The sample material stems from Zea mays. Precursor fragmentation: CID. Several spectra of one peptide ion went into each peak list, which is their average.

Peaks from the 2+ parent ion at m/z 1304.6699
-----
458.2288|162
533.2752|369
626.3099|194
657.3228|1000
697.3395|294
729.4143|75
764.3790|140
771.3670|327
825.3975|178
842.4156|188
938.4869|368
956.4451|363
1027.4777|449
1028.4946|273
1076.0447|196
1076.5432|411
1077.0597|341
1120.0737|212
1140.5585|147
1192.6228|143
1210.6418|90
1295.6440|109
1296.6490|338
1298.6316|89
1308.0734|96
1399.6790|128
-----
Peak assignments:
y5	657.32
y6 +N	771.37
y7 +A	842.42
y8 +N	956.45
y9 +A	1027.48
y10 +L	1140.56
y12 +SA	1298.63
y13 +T	1399.68
y21^2	1076.04
b5	458.23
b7 +PA	626.31
b8 +A	697.34
b9 +Q	825.40
b10 +I	938.49
b13-NH3	1192.62
p-H2O^2	1295.64
y9 M+1	1028.49
y21^2 M+1	1076.54
y21^2 M+2	1077.06
Proposed sequence: DAALSPAAQIGTLTSALANANPEQQR (99%)
Calculated mass: 2607.3253 Da
Intensity explained: 80%
Backbone bonds with an ion: 13 of 25